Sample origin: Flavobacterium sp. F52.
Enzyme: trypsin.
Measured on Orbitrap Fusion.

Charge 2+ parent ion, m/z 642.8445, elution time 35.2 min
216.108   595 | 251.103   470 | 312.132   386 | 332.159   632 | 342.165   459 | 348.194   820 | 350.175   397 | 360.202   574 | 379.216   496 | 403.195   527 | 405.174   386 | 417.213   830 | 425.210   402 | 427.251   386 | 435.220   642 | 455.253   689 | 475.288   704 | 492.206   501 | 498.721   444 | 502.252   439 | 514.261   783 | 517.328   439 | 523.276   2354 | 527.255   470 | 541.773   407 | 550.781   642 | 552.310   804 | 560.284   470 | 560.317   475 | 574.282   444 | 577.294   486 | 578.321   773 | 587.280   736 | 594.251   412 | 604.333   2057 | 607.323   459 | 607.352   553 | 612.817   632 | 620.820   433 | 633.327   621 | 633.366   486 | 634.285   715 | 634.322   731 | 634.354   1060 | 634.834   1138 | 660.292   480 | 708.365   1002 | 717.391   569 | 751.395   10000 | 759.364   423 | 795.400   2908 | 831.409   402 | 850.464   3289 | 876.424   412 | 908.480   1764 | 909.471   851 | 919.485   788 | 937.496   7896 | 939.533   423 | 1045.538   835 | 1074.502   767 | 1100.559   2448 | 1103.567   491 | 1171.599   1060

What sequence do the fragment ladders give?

The precursor ion (m/z 642.8445, charge 2+) has a neutral mass of 1283.674 Da.

y series | from C-terminus | start H2O + H+ (19.018):
y ion 475.288: +456.270 = residues left unassigned
y ion 604.333: +129.045 = E
y ion 751.395: +147.062 = F
y ion 850.464: +99.069 = V
y ion 937.496: +87.032 = S
y ion 1100.559: +163.063 = Y
y ion 1171.599: +71.040 = A
From the last y ion to the intact peptide (MH+): 113.08 = L/I

In the b series, reading runs from the N-terminus and begins at a proton (1.007):
b ion 348.194: +347.187 = residues left unassigned
b ion 435.220: +87.026 = S

From these steps alone: LAYSVFE[456.270 Da]. L stands for leucine or isoleucine, which have the same mass.

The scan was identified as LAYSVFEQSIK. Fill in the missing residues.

Gap 456.270 -> QSIK (456.270)
The peptide's calculated mass is 1283.676 Da.

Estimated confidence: 99%
Fragment annotation:
251.10: internal YS
348.19: b3
405.17: internal FEQ
417.21: b4-H2O
435.22: b4
475.29: y4
492.21: internal FEQS
541.77: y9-H2O++
550.78: y9++
577.29: y10-H2O++
604.33: y5
634.32: precursor-NH3++
751.40: y6
850.46: y7
919.49: y8-H2O
937.50: y8
1100.56: y9
1171.60: y10